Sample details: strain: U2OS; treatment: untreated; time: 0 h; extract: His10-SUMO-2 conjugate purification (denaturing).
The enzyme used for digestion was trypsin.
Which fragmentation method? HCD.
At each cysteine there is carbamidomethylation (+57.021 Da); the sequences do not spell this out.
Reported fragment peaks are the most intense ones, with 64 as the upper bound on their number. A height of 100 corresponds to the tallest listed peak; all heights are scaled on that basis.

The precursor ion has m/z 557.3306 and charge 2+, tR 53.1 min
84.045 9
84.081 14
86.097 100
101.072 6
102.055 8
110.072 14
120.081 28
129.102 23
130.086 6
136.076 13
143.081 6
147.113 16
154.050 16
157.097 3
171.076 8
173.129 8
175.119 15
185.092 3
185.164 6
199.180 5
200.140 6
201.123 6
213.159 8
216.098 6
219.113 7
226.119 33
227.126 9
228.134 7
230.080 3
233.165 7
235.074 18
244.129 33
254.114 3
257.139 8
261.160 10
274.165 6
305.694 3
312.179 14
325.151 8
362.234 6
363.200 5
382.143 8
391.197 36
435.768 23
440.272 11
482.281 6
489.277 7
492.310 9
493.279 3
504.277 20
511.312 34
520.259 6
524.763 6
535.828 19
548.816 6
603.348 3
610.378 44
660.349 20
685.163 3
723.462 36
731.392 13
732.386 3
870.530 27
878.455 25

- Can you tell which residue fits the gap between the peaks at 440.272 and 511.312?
  The match is alanine (A): gap 71.040, residue mass 71.037.

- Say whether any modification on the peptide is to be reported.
  Yes, it has carbamylation on the N-terminus.

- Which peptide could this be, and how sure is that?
  - (+43.01)-SIFLVAHRK [confident, 99%]

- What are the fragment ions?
  immonium K-NH3 (84.081), immonium L/I (86.097), immonium H (110.072), immonium F (120.081), y1-H2O (129.102), y1-NH3 (130.086), y1 (147.113), int. LV-CO (185.164), int. LV (213.159), b2-H2O (226.119), int. IF-CO (233.165), b2 (244.129), int. IF (261.160), y5²⁺ (305.694), y6²⁺ (362.234), a3 (363.200), b3 (391.197), y7²⁺ (435.768), y3 (440.272), y8²⁺ (492.310), b4 (504.277), y4 (511.312), precursor-NH3²⁺ (548.816), b5 (603.348), y5 (610.378), y6 (723.462), y7 (870.530)